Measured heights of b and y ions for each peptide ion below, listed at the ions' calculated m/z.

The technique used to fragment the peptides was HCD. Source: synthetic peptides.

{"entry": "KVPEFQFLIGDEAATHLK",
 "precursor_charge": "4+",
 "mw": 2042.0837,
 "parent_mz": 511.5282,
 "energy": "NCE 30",
 "data": [[147.113,0.103,"y1"],[228.171,0.140,"b2"],[260.197,0.082,"y2"],[325.223,0.022,"b3"],[365.200,0.115,"b6++"],[397.256,0.161,"y3"],[438.734,0.070,"b7++"],[442.727,0.070,"y8++"],[454.266,0.431,"b4"],[471.238,0.582,"y9++"],[495.276,0.097,"b8++"],[498.303,0.221,"y4"],[527.780,0.732,"y10++"],[569.341,0.339,"y5"],[584.322,0.196,"y11++"],[601.334,0.204,"b5"],[640.378,0.379,"y6"],[657.856,0.155,"y12++"],[729.393,0.321,"b6"],[769.420,0.201,"y7"],[876.461,0.235,"b7"],[884.447,0.130,"y8"],[941.469,1.000,"y9"],[989.545,0.063,"b8"],[1054.553,0.276,"y10"]]}

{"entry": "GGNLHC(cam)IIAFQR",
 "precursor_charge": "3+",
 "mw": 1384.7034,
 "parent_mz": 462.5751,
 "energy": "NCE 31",
 "data": [[115.050,0.056,"b2"],[175.119,0.178,"y1"],[225.627,0.028,"y3++"],[303.178,0.064,"y2"],[450.246,0.284,"y3"],[479.236,0.066,"b5"],[521.283,1.000,"y4"],[522.774,0.081,"y8++"],[634.367,0.255,"y5"],[636.338,0.074,"y10++"],[639.267,0.124,"b6"],[752.351,0.274,"b7"],[907.482,0.053,"y7"]]}

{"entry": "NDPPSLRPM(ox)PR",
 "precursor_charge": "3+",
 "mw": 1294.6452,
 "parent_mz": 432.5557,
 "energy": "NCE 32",
 "data": [[175.119,0.119,"y1"],[230.077,0.108,"b2"],[272.172,0.035,"y2"],[327.130,0.008,"b3"],[393.226,0.020,"y6++"],[436.742,0.118,"y7++"],[439.230,0.026,"b8++"],[485.269,1.000,"y8++"],[516.260,0.033,"y4"],[533.795,0.702,"y9++"]]}

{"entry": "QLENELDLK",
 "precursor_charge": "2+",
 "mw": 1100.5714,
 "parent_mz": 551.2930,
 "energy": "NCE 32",
 "data": [[147.113,0.449,"y1"],[242.150,0.106,"b2"],[260.197,1.000,"y2"],[366.200,0.008,"y6++"],[371.193,0.036,"b3"],[375.224,0.365,"y3"],[485.235,0.006,"b4"],[488.308,0.275,"y4"],[614.278,0.007,"b5"],[617.350,0.189,"y5"],[727.362,0.010,"b6"],[731.393,0.409,"y6"],[860.436,0.502,"y7"],[955.473,0.016,"b8"],[973.520,0.093,"y8"]]}

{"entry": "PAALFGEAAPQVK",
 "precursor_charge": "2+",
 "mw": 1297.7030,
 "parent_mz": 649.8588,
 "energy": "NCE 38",
 "data": [[147.113,0.143,"y1"],[169.097,0.583,"b2"],[240.134,1.000,"b3"],[246.181,0.111,"y2"],[353.218,0.148,"b4"],[374.240,0.033,"y3"],[471.293,0.815,"y4"],[500.287,0.025,"b5"],[542.330,0.096,"y5"],[613.367,0.078,"y6"],[686.351,0.019,"b7"],[742.409,0.028,"y7"],[757.388,0.023,"b8"],[799.431,0.179,"y8"],[828.425,0.026,"b9"],[946.499,0.138,"y9"],[1059.583,0.039,"y10"],[1130.620,0.029,"y11"],[1201.658,0.028,"y12"]]}

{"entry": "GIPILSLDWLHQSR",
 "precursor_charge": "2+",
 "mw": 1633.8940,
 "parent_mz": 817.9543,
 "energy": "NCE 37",
 "data": [[171.113,0.064,"b2"],[175.119,0.134,"y1"],[262.151,0.138,"y2"],[268.166,0.248,"b3"],[381.250,0.126,"b4"],[390.210,0.193,"y3"],[471.233,0.026,"y7++"],[527.268,0.448,"y4"],[527.775,0.031,"y8++"],[571.291,0.086,"y9++"],[581.366,0.017,"b6"],[627.833,0.111,"y10++"],[640.353,0.265,"y5"],[684.375,0.029,"y11++"],[732.902,0.081,"y12++"],[826.432,0.918,"y6"],[941.459,0.544,"y7"],[1054.543,0.334,"y8"],[1141.575,1.000,"y9"],[1254.659,0.782,"y10"],[1367.743,0.174,"y11"],[1464.796,0.113,"y12"]]}

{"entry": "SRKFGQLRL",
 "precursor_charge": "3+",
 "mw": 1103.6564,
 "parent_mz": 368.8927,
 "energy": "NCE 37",
 "data": [[132.102,0.069,"y1"],[186.621,0.033,"b3++"],[244.140,0.575,"b2"],[260.156,0.091,"b4++"],[288.203,1.000,"y2"],[288.666,0.042,"b5++"],[372.235,0.706,"b3"],[401.287,0.548,"y3"],[409.238,0.031,"b7++"],[519.304,0.026,"b4"],[529.346,0.210,"y4"],[576.325,0.071,"b5"],[586.367,0.512,"y5"],[704.384,0.051,"b6"],[733.436,0.103,"y6"]]}

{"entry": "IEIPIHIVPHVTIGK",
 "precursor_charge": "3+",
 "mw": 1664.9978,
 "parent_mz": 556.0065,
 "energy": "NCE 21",
 "data": [[147.113,0.052,"y1"],[204.134,0.020,"y2"],[243.134,0.684,"b2"],[352.211,0.024,"b6++"],[356.218,0.123,"b3"],[376.227,0.086,"y7++"],[408.753,0.040,"b7++"],[418.266,0.019,"y4"],[458.287,0.062,"b8++"],[517.334,0.017,"y5"],[550.832,0.095,"y10++"],[607.374,0.022,"y11++"],[655.901,1.000,"y12++"],[675.401,0.014,"b12++"],[703.414,0.054,"b6"],[712.443,0.786,"y13++"],[751.446,0.146,"y7"],[776.964,0.211,"y14++"],[850.515,0.033,"y8"],[963.599,0.016,"y9"]]}

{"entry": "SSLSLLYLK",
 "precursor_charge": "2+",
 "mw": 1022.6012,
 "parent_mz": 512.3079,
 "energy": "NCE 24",
 "data": [[147.113,0.069,"y1"],[175.071,0.307,"b2"],[260.197,0.060,"y2"],[288.155,0.055,"b3"],[375.187,0.070,"b4"],[423.260,0.131,"y3"],[425.276,0.224,"y7++"],[468.792,0.026,"y8++"],[488.271,0.026,"b5"],[536.344,0.178,"y4"],[601.356,0.025,"b6"],[649.428,0.222,"y5"],[736.460,1.000,"y6"],[764.419,0.020,"b7"],[849.544,0.642,"y7"],[877.503,0.011,"b8"],[936.576,0.065,"y8"]]}

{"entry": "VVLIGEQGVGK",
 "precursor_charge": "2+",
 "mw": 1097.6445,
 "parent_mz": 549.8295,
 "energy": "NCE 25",
 "data": [[147.113,0.009,"y1"],[199.144,0.736,"b2"],[204.134,0.087,"y2"],[303.203,0.013,"y3"],[312.228,0.523,"b3"],[337.677,0.001,"y7++"],[360.224,0.043,"y4"],[394.219,0.037,"y8++"],[425.312,0.087,"b4"],[450.761,0.343,"y9++"],[482.334,0.013,"b5"],[488.283,0.042,"y5"],[500.295,0.033,"y10++"],[611.376,0.007,"b6"],[617.325,0.070,"y6"],[674.347,1.000,"y7"],[739.435,0.006,"b7"],[787.431,0.542,"y8"],[796.456,0.014,"b8"],[895.525,0.021,"b9"],[900.515,0.836,"y9"],[952.546,0.004,"b10"],[999.583,0.037,"y10"]]}

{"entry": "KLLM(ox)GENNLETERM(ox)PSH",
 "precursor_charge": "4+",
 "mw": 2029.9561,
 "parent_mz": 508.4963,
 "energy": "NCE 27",
 "data": [[156.077,0.555,"y1"],[242.186,0.095,"b2"],[251.657,0.070,"b4++"],[340.162,0.057,"y3"],[355.270,0.208,"b3"],[437.198,0.453,"y7++"],[458.731,0.144,"b8++"],[501.719,1.000,"y8++"],[502.306,0.116,"b4"],[558.261,0.399,"y9++"],[559.327,0.108,"b5"],[615.283,0.154,"y10++"],[643.298,0.056,"y5"],[672.304,0.222,"y11++"],[688.370,0.137,"b6"],[765.336,0.080,"y13++"],[802.413,0.110,"b7"],[873.388,0.047,"y7"],[916.456,0.219,"b8"]]}

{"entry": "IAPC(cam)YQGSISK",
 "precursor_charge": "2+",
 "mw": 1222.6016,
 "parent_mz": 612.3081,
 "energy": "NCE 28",
 "data": [[147.113,0.008,"y1"],[185.128,0.051,"b2"],[234.145,0.021,"y2"],[347.229,0.002,"y3"],[434.261,0.002,"y4"],[471.721,0.011,"y8++"],[491.282,0.018,"y5"],[520.247,1.000,"y9++"],[555.766,0.058,"y10++"],[619.341,0.016,"y6"],[782.404,0.067,"y7"],[942.435,0.056,"y8"],[1039.488,0.141,"y9"],[1110.525,0.007,"y10"]]}

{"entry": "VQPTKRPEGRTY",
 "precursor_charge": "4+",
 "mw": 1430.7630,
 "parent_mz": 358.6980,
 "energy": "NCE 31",
 "data": [[182.081,0.017,"y1"],[228.134,0.025,"b2"],[283.129,0.011,"y2"],[336.186,0.001,"y8+++"],[361.677,0.029,"y6++"],[369.868,0.025,"y9+++"],[402.219,0.137,"y10+++"],[439.230,1.000,"y3"],[439.728,0.119,"y7++"],[468.767,0.002,"b8++"],[496.251,0.053,"y4"],[503.775,0.178,"y8++"],[554.299,0.435,"y9++"],[602.825,0.065,"y10++"],[625.294,0.015,"y5"],[722.347,0.066,"y6"]]}